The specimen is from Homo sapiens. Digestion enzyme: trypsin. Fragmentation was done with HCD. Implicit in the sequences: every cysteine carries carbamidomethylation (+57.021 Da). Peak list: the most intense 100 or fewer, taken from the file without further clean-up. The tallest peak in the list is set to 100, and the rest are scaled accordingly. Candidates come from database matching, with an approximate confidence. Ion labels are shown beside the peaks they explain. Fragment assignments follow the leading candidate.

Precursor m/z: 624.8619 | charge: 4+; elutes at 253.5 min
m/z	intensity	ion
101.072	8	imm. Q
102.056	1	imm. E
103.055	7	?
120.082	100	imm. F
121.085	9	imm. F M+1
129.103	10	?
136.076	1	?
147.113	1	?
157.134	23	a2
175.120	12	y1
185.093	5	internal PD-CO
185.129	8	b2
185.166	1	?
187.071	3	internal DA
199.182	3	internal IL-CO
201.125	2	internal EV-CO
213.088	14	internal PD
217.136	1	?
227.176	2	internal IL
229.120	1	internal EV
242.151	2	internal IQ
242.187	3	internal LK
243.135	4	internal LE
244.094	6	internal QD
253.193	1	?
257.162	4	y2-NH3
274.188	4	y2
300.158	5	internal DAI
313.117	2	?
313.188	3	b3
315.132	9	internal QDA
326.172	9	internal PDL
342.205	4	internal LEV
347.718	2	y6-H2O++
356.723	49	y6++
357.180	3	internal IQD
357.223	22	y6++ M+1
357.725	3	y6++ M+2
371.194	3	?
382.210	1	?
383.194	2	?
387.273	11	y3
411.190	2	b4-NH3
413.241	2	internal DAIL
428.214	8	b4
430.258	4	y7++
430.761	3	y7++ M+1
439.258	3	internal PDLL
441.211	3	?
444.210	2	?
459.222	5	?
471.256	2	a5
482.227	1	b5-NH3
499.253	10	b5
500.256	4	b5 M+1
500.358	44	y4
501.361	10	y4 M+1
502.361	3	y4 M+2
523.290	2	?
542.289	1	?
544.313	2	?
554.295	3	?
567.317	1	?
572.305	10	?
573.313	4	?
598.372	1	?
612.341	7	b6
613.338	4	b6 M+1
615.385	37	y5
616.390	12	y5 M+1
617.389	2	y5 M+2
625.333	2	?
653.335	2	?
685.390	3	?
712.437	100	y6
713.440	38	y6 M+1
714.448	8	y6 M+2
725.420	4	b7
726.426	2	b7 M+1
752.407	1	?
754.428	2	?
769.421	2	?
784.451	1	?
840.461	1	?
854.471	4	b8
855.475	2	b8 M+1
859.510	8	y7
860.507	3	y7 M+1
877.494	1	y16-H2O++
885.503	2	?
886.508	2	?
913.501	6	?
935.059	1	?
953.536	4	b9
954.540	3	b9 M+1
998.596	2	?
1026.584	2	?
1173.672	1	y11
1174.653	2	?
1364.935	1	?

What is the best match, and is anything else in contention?
AIQDAILEVLKEGSGLFPDLLVR
Confidence in the match: 0.99
Next best: -

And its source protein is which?
Dynein axonemal assembly factor 5 (DNAAF5, Q86Y56), residues 804 to 826.